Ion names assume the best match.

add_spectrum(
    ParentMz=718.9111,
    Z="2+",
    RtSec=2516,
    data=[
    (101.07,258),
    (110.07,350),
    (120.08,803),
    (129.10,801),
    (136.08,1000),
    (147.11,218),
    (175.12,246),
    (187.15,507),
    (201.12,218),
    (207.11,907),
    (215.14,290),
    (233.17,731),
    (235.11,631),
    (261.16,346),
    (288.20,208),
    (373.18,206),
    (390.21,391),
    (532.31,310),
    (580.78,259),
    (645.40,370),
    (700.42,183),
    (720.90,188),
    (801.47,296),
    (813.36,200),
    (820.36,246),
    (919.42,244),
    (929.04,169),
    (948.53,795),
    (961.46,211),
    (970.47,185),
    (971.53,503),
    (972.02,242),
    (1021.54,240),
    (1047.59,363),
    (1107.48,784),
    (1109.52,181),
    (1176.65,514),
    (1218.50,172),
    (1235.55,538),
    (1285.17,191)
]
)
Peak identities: 175.12 y1 +R, 288.20 y2 +L, 700.42 y6, 801.47 y7 +T, 948.53 y8 +F, 1176.65 y10 +EV, 261.16 b2 +FI, 390.21 b3 +E, 233.17 a2, 101.07 immonium Q, 120.08 immonium F
Putative peptide: FIEVFTANQVLR (fairly high, 90%)
Mods: none | Matched intensity: 31% | Bond coverage: 7 of 11 | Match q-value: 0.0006 | Source protein: Desulfoferrodoxin (DEACI_0924, A0A8S0WEM5) | Location: 79-90 | Species: Acididesulfobacillus acetoxydans | Residues whose order the peaks leave open: F1-I2, A7-V10

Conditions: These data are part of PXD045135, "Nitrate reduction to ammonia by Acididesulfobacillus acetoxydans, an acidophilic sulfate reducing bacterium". The sample under study is from Acididesulfobacillus acetoxydans. Conditions of this sample: strain: DSM 29876; material: cells; medium: anoxic basal medium with glycerol and yeast extract; time: mid-exponential phase; treatment: nitrate as electron acceptor (20 mM nitrate). The enzyme used for digestion was trypsin. Acquisition details: instrument Orbitrap Exploris 480, fragmentation HCD.